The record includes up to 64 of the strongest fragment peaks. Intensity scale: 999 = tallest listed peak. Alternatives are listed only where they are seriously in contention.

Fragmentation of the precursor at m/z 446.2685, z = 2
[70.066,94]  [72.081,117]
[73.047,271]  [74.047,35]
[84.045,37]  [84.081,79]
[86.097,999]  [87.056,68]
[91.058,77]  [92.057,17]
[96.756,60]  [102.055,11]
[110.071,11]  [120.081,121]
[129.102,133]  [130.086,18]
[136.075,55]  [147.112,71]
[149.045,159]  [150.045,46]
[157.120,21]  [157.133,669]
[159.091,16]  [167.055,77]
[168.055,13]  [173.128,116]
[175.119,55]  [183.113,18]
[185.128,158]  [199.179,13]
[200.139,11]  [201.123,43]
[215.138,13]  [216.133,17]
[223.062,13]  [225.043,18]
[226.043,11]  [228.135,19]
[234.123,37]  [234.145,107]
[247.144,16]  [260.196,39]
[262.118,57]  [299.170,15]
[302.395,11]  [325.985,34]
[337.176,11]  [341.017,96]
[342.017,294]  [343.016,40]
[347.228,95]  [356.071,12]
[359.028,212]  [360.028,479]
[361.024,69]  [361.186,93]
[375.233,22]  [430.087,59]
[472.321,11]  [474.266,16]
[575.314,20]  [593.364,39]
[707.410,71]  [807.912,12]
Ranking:
- ALNFVISK	98%
Modified residues: none
Monoisotopic mass: 890.5226 Da
Explained intensity: 56%
Backbone bonds with an ion: 5 of 7
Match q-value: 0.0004
Protein match: Alpha-actinin (TRIADDRAFT_37811, B3S0V2)
Observed mass: 890.522 Da
Explained peaks: 72.081 is immonium V, 84.081 is immonium K-17, 86.097 is immonium L/I, 87.056 is immonium N, 120.081 is immonium F, 129.102 is y1-18, 130.086 is y1-17, 147.112 is y1, 157.133 is a2, 173.128 is internal IS-28, 183.113 is internal IS-18, 185.128 is b2, 200.139 is internal LN-28, 201.123 is internal IS, 215.138 is y4-17^2+, 216.133 is y2-18, 228.135 is internal LN, 234.123 is internal NF-28, 234.145 is y2, 247.144 is internal FV, 262.118 is internal NF, 299.170 is b3, 347.228 is y3, 361.186 is internal NFV, 474.266 is internal LNFV, 593.364 is y5, 707.410 is y6

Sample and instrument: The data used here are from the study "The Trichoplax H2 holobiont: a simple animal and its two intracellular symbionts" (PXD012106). Organism(s): Trichoplax sp. H2. Sample details: material: whole animals. Proteins were subjected to digestion with trypsin. Acquired on Q Exactive with HCD.